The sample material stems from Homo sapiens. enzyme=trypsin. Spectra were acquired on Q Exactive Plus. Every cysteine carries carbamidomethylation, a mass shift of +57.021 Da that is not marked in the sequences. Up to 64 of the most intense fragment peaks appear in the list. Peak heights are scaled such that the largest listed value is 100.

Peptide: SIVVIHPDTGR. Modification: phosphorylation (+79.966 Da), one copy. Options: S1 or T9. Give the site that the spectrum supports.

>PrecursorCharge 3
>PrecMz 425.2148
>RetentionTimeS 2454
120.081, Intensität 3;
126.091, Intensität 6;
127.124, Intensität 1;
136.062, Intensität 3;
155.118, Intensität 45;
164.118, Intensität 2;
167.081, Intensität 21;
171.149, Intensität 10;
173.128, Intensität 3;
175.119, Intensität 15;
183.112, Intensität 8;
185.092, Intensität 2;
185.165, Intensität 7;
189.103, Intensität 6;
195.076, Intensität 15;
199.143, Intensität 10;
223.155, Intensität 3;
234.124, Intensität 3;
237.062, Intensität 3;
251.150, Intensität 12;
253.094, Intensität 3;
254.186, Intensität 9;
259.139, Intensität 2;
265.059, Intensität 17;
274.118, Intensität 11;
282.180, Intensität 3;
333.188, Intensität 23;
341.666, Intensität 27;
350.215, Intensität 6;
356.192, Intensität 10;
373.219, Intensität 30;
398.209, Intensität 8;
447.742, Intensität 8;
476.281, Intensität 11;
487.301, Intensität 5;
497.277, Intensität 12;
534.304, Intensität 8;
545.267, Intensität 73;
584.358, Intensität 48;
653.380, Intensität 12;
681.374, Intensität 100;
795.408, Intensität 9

When tested against y3 at 333.188, y6(2+) at 341.666 and y5 at 545.267, the placement at S1 holds and the placement at T9 does not. Modification site S1, peptide S[+79.9663]IVVIHPDTGR.

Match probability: 99%
Ion assignments:
175.119,y1
183.112,b2-H3PO4
253.094,a2
282.180,b3-H3PO4
333.188,y3
341.666,y6(2+)
350.215,int(VIH)
398.209,y7(2+)
447.742,y8(2+)
497.277,y9(2+)
545.267,y5
795.408,y7